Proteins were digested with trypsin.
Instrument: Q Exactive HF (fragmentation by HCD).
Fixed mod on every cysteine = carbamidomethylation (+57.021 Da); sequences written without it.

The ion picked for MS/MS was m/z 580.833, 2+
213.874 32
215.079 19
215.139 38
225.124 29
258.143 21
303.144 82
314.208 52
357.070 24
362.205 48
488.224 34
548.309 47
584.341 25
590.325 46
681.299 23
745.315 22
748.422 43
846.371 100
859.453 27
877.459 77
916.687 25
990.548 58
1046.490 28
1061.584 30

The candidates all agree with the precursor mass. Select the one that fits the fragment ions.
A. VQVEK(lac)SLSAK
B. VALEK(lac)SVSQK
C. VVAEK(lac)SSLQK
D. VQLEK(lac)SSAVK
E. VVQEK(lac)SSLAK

Selected: B, VALEK(lac)SVSQK. Matched b and y ion counts: 1 for A, 6 for B, 1 for C, 1 for D and 1 for E.

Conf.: strong
Annotated peaks: 362.205 is y3 +SQK | 548.309 is y5 +SV | 748.422 is y6 +K(lac) | 877.459 is y7 +E | 990.548 is y8 +L | 1061.584 is y9 +A | 258.143 is y2-NH3 | 859.453 is y7-H2O